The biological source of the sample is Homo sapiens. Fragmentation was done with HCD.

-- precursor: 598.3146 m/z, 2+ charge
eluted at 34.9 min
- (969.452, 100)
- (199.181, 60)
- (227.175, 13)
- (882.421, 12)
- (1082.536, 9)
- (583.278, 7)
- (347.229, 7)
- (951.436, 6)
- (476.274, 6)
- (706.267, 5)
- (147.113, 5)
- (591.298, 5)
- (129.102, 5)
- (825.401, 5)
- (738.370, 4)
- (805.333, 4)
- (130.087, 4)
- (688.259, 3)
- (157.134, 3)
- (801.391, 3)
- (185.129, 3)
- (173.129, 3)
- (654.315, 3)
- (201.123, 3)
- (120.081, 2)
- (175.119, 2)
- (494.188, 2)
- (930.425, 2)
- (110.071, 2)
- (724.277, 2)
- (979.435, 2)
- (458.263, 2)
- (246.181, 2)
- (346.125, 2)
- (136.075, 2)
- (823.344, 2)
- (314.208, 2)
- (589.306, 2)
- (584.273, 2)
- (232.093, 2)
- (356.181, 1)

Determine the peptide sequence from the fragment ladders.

The precursor m/z of 598.3146 at charge 2+ translates to a neutral mass of 1194.615 Da.

y series, C-terminal end first, starting from the mass of water plus a proton (19.018):
y1 147.113: +128.095 = K
y2 246.181: +99.068 = V
y3 347.229: +101.048 = T
y4 476.274: +129.045 = E
y5 591.298: +115.024 = D
y6 738.370: +147.072 = F
y7 825.401: +87.031 = S
y8 882.421: +57.020 = G
y9 969.452: +87.031 = S
y10 1082.536: +113.084 = L/I
From the last y ion up to MH+: 113.09 = L/I

Reading from the N-terminal end, the b series starts at a proton (1.007):
b2 227.175: +226.168 = possibly L/I + L/I
b3 314.208: +87.033 = S
b5 458.263: +144.055 = perhaps G + S (order unknown)

The spectrum matches IISGSFDETVK, whose calculated mass is 1194.613 Da. Telling L from I takes more than these masses.

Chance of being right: 99%
Marked peaks:
m/z 120.08: Imm-F
m/z 129.10: y1-H2O
m/z 130.09: y1-NH3
m/z 147.11: y1
m/z 173.13: int. IS-CO
m/z 199.18: a2
m/z 201.12: int. IS
m/z 227.18: b2
m/z 232.09: int. SGS
m/z 246.18: y2
m/z 314.21: b3
m/z 346.13: int. DET
m/z 347.23: y3
m/z 458.26: b5
m/z 476.27: y4
m/z 589.31: p-H2O(2+)
m/z 591.30: y5
m/z 738.37: y6
m/z 825.40: y7
m/z 882.42: y8
m/z 951.44: y9-H2O
m/z 969.45: y9
m/z 1082.54: y10